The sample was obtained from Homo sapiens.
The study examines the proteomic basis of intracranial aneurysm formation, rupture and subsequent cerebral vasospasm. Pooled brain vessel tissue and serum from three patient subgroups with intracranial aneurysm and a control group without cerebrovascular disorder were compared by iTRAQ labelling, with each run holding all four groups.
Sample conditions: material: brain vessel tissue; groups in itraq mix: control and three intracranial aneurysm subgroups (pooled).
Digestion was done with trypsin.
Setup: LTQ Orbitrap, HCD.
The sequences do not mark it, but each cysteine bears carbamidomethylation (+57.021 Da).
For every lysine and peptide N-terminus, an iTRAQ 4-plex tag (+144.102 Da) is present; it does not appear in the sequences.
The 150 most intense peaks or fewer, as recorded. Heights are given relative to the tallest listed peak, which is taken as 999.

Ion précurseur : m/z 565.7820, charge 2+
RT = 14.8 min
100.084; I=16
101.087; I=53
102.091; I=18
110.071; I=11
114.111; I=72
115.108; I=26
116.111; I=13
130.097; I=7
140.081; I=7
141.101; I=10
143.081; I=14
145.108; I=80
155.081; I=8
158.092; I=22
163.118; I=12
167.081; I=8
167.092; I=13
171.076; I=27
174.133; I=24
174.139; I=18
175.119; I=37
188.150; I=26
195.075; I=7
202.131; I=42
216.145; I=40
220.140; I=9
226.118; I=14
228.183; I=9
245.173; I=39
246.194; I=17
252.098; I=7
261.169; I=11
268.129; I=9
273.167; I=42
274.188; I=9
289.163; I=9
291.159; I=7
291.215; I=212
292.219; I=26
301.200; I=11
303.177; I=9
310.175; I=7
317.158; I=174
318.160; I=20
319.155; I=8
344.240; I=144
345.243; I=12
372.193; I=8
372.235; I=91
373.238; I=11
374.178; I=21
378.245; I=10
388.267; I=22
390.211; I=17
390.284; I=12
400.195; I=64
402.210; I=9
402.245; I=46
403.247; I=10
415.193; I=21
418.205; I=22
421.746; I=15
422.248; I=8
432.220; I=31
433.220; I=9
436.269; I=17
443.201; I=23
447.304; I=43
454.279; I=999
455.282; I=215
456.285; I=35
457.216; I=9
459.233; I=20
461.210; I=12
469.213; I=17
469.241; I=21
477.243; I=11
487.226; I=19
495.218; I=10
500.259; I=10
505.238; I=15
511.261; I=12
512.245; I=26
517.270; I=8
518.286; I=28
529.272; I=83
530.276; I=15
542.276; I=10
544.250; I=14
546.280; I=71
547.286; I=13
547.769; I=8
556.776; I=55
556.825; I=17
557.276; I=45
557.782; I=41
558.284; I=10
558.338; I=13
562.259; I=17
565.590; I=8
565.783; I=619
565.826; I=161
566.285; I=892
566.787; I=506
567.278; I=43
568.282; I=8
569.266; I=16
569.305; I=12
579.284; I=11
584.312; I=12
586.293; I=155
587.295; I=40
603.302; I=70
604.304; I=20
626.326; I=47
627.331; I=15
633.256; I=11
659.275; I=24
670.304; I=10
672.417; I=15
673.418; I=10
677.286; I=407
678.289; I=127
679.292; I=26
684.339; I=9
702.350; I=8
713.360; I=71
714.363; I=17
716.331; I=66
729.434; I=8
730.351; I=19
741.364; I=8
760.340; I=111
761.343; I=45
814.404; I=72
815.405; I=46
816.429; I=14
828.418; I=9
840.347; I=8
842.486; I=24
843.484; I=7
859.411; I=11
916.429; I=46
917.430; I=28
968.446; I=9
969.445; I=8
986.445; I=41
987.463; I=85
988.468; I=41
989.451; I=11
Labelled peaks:
ion	m/z
y1 +K	291.215
y2 +Y	454.279
y3 +D	569.305
y4 +G	626.326
y5 +S	713.360
y6 +T	814.404
b1 +G	202.131
b2 +D	317.158
b3 +T	418.205
b4 +S	505.238
b5 +G	562.259
b6 +D	677.286
b7 +Y	840.347
y1-NH3	274.188
y2-H2O	436.269
b3-H2O	400.195
b4-H2O	487.226
b5-H2O	544.250
b6-H2O	659.275
a1	174.139
a2	289.163
a3	390.211
a4	477.243
precursor-H2O 2+	556.776
precursor 2+	565.783
whole tag	145.108
reporter ion	114.111
reporter ion	115.108
reporter ion	116.111
y1 isotope	292.219
b2 isotope	318.160
y2 isotope	455.282
y2 2nd isotope	456.285
precursor-H2O 2+ isotope	557.276
precursor-H2O 2+ 2nd isotope	557.782
precursor-H2O 2+ 3rd isotope	558.284
y4 isotope	627.331
b6 isotope	678.289
b6 2nd isotope	679.292
y5 isotope	714.363
y6 isotope	815.405
Possible peptides:
- GDTSGDYK, 99%
Modifications: only the fixed ones | Elemental formula: C42[13C]6H75N11[15N]2O18 | Monoisotopic mass: 1129.5495 Da | Precursor mass error: -0.0 ppm | Matched intensity: 48% | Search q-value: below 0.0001 | Source protein: Annexin A5 (ANXA5, P08758) | Location: 302-309 | Species: Homo sapiens | Residues the ladder does not order: none